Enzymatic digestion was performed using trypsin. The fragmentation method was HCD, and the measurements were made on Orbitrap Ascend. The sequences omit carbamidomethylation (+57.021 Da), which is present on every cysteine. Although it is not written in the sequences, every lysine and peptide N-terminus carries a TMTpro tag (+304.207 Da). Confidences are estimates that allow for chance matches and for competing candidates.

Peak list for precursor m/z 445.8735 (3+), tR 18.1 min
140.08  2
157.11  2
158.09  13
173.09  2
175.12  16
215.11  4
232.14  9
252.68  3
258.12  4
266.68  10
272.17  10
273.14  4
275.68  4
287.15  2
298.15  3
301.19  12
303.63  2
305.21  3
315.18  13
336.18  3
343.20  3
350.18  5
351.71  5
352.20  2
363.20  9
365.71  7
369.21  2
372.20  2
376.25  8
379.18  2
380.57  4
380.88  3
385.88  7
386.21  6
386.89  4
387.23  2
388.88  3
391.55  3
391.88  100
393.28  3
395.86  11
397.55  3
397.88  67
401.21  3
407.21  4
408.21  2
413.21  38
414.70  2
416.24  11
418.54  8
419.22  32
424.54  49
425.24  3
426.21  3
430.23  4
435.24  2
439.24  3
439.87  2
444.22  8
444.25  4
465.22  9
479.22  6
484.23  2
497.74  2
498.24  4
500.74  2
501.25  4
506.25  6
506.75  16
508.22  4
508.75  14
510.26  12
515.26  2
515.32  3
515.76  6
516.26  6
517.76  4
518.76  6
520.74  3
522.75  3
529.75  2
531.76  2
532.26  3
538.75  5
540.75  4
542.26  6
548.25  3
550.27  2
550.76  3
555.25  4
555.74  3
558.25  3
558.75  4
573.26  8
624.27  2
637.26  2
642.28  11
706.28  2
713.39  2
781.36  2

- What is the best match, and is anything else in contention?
  ARS(ph)EEM(ox)GR
ID confidence: 0.99
Could also be: none found

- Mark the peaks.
  - 424.54: precursor-CH4SO+++
- 413.21: precursor-H3PO4+++
- 175.12: y1
- 158.09: y1-NH3
- 315.18: y3-CH4SO
- 301.19: b3-H3PO4++
- 266.68: b2++
- 232.14: y2
- 573.26: y5-CH4SO
- 444.22: y4-CH4SO
- 376.25: b1
- 365.71: b4-H3PO4++
- 479.22: b5++
- 350.18: b3++
- 430.23: b5-H3PO4++
- 215.11: y2-NH3
- 508.22: y4
- 515.32: b2-NH3
- 532.26: b7-H3PO4++
- 305.21: whole tag
- 637.26: y5
- 379.18: y3
- 414.70: b4++
- 157.11: y1-H2O
- 706.28: y6-H3PO4
- 439.87: precursor-H2O+++

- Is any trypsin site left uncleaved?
  1 found, after R2.

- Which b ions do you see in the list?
  b1, b2, b3, b4 and b5.